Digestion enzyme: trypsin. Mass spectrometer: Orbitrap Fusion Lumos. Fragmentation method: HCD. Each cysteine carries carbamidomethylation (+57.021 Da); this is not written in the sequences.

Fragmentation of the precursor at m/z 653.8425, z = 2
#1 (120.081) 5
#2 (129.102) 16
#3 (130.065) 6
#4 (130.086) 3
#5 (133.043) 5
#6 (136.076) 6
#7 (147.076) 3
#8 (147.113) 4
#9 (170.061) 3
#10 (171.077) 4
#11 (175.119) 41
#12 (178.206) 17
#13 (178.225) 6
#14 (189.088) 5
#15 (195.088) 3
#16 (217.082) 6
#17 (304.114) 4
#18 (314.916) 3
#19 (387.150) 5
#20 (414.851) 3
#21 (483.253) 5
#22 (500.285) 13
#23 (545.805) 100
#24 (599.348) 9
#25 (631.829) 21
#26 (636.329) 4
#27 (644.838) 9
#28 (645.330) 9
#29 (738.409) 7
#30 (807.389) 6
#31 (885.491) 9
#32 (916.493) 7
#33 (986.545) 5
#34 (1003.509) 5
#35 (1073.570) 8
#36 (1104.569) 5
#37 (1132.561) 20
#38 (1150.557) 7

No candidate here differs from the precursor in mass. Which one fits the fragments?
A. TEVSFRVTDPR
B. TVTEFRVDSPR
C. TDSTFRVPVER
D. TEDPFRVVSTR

The peptide is TDSTFRVPVER (C).

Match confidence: 99%
Peak assignments:
| m/z | ion |
|---|---|
| 175.119 | y1+ |
| 500.285 | y4+ |
| 599.348 | y5+ |
| 545.805 | y9++ |
| 217.082 | b2+ |
| 304.114 | b3+ |
| 807.389 | b7+ |
| 1003.509 | b9+ |
| 1132.561 | b10+ |
| 483.253 | y4-NH3+ |
| 885.491 | y7-NH3+ |
| 986.545 | y8-NH3+ |
| 1073.570 | y9-NH3+ |
| 387.150 | b4-H2O+ |
| 189.088 | a2+ |
| 1104.569 | a10+ |
| 644.838 | precursor-H2O++ |
| 645.330 | precursor-NH3++ |
| 120.081 | immonium F |